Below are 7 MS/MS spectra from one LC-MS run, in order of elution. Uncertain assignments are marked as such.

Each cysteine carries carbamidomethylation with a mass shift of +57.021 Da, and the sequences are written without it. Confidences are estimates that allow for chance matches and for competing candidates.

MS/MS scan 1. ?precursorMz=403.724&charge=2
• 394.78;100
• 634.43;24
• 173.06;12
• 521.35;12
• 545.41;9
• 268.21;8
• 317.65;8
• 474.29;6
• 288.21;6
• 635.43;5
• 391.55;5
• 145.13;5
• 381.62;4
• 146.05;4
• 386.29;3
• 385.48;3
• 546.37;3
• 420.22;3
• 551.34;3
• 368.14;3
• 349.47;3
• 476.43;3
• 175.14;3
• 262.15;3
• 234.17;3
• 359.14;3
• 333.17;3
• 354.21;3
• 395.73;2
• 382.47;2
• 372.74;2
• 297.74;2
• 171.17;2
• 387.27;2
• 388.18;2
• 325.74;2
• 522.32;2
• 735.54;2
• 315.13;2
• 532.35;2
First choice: ATLTSWK
How sure: 85%
Alternatives: -
PTMs: none; Share of listed intensity explained: 66%; Protein match: Small ribosomal subunit protein mS29 (Tb06.3A7.780, Q585C2); Neutral mass: 805.433 Da
Peak identities: a2+ = 145.13, b2+ = 173.06, b3-H2O+ = 268.21, y2+ = 333.17, b4+ = 387.27, precursor-H2O++ = 394.78, y3+ = 420.22, b5+ = 474.29, y4+ = 521.35, y4+ isotope = 522.32, y5+ = 634.43, y5+ isotope = 635.43

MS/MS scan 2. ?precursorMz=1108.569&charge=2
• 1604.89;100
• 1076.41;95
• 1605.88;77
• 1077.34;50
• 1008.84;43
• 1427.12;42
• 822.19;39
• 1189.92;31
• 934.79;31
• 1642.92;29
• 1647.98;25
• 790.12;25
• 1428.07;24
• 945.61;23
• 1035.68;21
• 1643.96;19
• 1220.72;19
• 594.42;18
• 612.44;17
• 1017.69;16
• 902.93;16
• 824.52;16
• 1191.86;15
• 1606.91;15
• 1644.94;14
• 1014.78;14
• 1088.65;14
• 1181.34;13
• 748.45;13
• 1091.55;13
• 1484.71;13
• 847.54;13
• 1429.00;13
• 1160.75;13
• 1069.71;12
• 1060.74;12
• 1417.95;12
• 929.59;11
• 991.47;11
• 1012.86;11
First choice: LSPNSIPSTVCVDGTTVELAR
How sure: 65%
Alternatives: -
Neutral mass: 2215.123 Da
Peak identities: b6-H2O+ = 594.42, b6+ = 612.44, y17++ = 902.93, y19++ = 1008.84, y10+ = 1060.74, y11+ = 1220.72, y15+ = 1604.89, y15+ isotope = 1605.88

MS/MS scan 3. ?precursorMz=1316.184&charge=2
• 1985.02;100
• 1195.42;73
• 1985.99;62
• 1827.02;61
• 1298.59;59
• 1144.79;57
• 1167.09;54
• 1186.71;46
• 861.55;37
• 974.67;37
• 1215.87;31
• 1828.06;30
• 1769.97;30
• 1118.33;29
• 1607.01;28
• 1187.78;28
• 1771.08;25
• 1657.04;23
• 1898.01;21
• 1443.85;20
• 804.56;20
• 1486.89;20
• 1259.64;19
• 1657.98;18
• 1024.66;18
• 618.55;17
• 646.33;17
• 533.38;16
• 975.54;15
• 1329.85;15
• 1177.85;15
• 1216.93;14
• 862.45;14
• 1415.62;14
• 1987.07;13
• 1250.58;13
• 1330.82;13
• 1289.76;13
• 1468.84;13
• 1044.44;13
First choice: no peptide assigned
Neutral mass: 2630.353 Da

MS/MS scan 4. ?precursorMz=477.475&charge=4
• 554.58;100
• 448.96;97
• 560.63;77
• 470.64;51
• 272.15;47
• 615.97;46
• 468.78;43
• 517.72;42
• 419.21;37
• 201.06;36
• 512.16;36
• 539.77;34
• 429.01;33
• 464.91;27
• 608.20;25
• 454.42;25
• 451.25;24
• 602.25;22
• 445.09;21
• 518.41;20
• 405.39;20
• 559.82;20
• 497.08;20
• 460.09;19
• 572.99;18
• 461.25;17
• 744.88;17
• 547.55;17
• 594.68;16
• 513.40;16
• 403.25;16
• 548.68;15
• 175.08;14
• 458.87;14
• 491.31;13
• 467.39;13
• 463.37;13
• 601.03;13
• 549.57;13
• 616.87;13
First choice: no confident match
Neutral mass: 1905.871 Da

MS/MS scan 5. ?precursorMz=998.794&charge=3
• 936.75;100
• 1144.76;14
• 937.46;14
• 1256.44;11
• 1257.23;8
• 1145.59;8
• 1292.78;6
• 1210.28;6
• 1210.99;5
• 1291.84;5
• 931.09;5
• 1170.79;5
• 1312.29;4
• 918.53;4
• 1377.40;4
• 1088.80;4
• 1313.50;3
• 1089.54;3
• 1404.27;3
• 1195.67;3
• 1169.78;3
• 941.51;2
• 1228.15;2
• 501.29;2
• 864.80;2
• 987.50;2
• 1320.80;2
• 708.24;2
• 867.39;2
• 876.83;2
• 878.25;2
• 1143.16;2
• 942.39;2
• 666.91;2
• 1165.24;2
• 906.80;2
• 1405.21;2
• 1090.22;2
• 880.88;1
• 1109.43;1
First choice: unidentified
Neutral mass: 2993.360 Da

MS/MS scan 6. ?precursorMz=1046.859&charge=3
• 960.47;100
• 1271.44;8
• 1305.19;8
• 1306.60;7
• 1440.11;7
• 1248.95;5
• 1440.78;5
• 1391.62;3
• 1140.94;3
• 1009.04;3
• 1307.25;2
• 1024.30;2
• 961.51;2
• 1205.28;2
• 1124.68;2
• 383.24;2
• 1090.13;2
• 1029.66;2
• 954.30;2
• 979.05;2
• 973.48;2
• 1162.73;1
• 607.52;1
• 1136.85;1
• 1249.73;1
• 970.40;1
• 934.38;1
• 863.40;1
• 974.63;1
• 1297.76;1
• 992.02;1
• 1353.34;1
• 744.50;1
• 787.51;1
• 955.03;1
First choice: LFPGIDSETYAALTSSVLSEEALHGLFDR
How sure: 90%
Alternatives: -
PTMs: none; Share of listed intensity explained: 69%; Protein match: MP44 (Tb11.03.0180, Q387F6); Neutral mass: 3137.555 Da
Peak identities: b9+ = 960.47, b9+ isotope = 961.51, y21++ = 1140.94, y22++ = 1205.28, y23++ = 1248.95, y24++ = 1306.60, y26++ = 1391.62, y27++ = 1440.11

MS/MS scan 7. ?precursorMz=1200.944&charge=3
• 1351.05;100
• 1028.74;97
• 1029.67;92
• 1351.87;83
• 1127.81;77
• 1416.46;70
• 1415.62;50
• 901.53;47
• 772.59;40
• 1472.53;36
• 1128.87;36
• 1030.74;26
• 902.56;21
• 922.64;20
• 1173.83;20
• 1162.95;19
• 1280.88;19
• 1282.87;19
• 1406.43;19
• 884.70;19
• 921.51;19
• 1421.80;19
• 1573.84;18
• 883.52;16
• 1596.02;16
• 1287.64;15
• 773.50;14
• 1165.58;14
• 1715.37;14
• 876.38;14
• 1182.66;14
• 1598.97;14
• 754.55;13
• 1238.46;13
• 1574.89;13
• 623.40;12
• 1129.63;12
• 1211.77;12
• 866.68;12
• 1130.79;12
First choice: TTDLDLIEPVIDFM[Oxidation]ADSLGPTNVVPADVLQMVR
How sure: 60%
Alternatives: -
Neutral mass: 3599.810 Da
Peak identities: b7-H2O+ = 754.55, b7+ = 772.59, b7+ isotope = 773.50, b8-H2O+ = 883.52, b8+ = 901.53, b8+ isotope = 902.56, y9+ = 1028.74, y10+ = 1127.81, y10+ isotope = 1128.87, y25++ = 1351.05, y26-H2O++ = 1406.43, y26++ = 1415.62, y15+ = 1596.02, b30++ = 1598.97

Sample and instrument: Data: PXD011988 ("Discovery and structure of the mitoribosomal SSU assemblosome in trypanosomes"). Organism(s): Trypanosoma brucei brucei TREU927. Reduction (TCEP), alkylation (iodoacetamide), Lys-C and trypsin digestion, Sep-Pak tC18 cleanup; LC-MS/MS on LTQ Orbitrap Elite, 120,000 resolution MS1, ion trap fragmentation. Recorded for this sample: strain: TREU927; material: affinity-purified mitoribosomal small subunit assembly intermediate. For digestion, trypsin was used. The instrument used was LTQ Orbitrap Elite. Fragment tolerance: 0.5 m/z.